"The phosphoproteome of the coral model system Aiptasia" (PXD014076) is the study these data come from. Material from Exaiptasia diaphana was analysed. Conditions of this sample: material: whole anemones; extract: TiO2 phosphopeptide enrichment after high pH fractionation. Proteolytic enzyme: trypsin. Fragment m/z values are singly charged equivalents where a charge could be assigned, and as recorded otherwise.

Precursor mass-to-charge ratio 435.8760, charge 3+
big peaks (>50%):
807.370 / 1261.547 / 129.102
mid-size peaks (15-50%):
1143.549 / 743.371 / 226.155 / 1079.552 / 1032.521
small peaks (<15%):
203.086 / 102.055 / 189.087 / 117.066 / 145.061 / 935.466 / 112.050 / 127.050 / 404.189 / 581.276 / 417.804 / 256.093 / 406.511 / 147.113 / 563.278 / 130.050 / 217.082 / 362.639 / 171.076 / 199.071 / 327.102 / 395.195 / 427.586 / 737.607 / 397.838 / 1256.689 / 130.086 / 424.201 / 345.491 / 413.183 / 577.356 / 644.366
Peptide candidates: {"GSEPKPEWM[Oxidation]TK": "secure, 99%"}
Modified residues: oxidation on M9
Molecular formula: C57H88N14O19S
Monoisotopic mass: 1304.6071 Da
Error: -0.7 ppm
Explained intensity: 70%
Bond coverage: 7 of 10
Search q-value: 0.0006
Fragment matches:
807.370 y6
129.102 y1-18
1143.549 y9-18
743.371 y6-64
226.155 internal PK
1032.521 y8
102.055 imm. E
189.087 internal SE-28
117.066 a2
145.061 b2
935.466 y7
127.050 b2-18
404.189 y6^2
581.276 y4
256.093 b3-18
147.113 y1
217.082 internal SE
199.071 internal SE-18
395.195 y3
130.086 y1-17
413.183 internal PEW